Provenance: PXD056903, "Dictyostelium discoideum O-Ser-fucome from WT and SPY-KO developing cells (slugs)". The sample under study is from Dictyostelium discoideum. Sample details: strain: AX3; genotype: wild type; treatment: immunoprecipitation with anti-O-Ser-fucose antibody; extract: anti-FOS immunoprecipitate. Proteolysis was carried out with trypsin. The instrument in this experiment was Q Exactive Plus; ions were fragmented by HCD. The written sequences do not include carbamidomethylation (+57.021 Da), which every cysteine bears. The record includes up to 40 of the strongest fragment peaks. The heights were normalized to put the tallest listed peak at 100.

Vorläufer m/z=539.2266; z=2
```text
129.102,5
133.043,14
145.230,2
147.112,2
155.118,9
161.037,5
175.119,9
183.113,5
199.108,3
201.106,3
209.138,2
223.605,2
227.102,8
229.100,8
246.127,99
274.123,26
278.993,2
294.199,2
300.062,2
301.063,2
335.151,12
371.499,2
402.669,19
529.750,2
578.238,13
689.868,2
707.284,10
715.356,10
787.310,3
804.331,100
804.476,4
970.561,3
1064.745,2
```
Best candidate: CLPENECR
Posterior probability: 99%
Also possible: nothing close
Formula: C41H68N14O16S2
Theoretical neutral mass: 1076.4379 Da
Share of listed intensity explained: 80%
Bonds covered: 5 of 7
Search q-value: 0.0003
Protein: Cofilin-1A (cofA, P0DJ26)
Taxon: Dictyostelium discoideum
Precursor neutral mass: 1076.439 Da
Order not shown by the fragments: C1-L2, N5-E6
Assignments:
```text
129.102,5 "unassigned"
133.043,14 "a1"
145.230,2 "unassigned"
147.112,2 "unassigned"
155.118,9 "unassigned"
161.037,5 "unassigned"
175.119,9 "y1"
183.113,5 "unassigned"
199.108,3 "int PE-CO"
201.106,3 "unassigned"
209.138,2 "unassigned"
223.605,2 "unassigned"
227.102,8 "int PE"
229.100,8 "unassigned"
246.127,99 "a2"
274.123,26 "b2"
278.993,2 "unassigned"
294.199,2 "unassigned"
300.062,2 "unassigned"
301.063,2 "unassigned"
335.151,12 "y2"
371.499,2 "unassigned"
402.669,19 "y6^2+"
529.750,2 "unassigned"
578.238,13 "y4"
689.868,2 "unassigned"
707.284,10 "y5"
715.356,10 "unassigned"
787.310,3 "y6-NH3"
804.331,100 "y6"
804.476,4 "unassigned"
970.561,3 "unassigned"
1064.745,2 "unassigned"
```